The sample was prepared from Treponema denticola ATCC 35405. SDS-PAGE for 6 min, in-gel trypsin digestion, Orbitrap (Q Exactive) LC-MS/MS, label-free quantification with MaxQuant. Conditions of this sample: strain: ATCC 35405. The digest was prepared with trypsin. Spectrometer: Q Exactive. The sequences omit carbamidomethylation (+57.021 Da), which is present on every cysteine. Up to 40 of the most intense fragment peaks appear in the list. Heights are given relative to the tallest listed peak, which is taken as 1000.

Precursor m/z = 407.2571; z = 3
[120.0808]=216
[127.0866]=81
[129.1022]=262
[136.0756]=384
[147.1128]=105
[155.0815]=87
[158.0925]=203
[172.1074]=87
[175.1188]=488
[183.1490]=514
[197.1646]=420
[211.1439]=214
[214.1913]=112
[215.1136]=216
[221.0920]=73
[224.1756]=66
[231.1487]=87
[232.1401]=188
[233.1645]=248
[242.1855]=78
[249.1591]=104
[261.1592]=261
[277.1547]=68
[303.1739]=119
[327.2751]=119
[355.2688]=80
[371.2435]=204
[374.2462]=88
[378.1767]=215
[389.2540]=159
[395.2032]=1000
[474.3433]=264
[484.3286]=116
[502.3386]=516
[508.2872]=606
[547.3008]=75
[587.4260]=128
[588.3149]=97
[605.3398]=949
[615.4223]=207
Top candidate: KLFILPLYGR
Confidence: 0.99
Modified residues: none
Formula: C61H98N14O12
Precursor error: +0.5 ppm
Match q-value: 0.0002
From protein: ATP-dependent helicase HrpA, putative (TDE_1654, Q73M56)
Residues: 277-286
Taxon: Treponema denticola
Residues the ladder does not order: K1-L2
Marked peaks:
[120.0808]=216 <F immonium>
[127.0866]=81 <?>
[129.1022]=262 <?>
[136.0756]=384 <Y immonium>
[147.1128]=105 <?>
[155.0815]=87 <?>
[158.0925]=203 <y1-NH3>
[172.1074]=87 <?>
[175.1188]=488 <y1>
[183.1490]=514 <LP-CO internal>
[197.1646]=420 <?>
[211.1439]=214 <LP internal>
[214.1913]=112 <a2>
[215.1136]=216 <y2-NH3>
[221.0920]=73 <YG internal>
[224.1756]=66 <b2-H2O>
[231.1487]=87 <?>
[232.1401]=188 <y2>
[233.1645]=248 <LF-CO internal>
[242.1855]=78 <b2>
[249.1591]=104 <LY-CO internal>
[261.1592]=261 <LF internal>
[277.1547]=68 <LY internal>
[303.1739]=119 <y5^2>
[327.2751]=119 <?>
[355.2688]=80 <?>
[371.2435]=204 <b3-H2O>
[374.2462]=88 <LFI internal>
[378.1767]=215 <y3-NH3>
[389.2540]=159 <b3>
[395.2032]=1000 <y3>
[474.3433]=264 <a4>
[484.3286]=116 <b4-H2O>
[502.3386]=516 <b4>
[508.2872]=606 <y4>
[547.3008]=75 <?>
[587.4260]=128 <a5>
[588.3149]=97 <y5-NH3>
[605.3398]=949 <y5>
[615.4223]=207 <b5>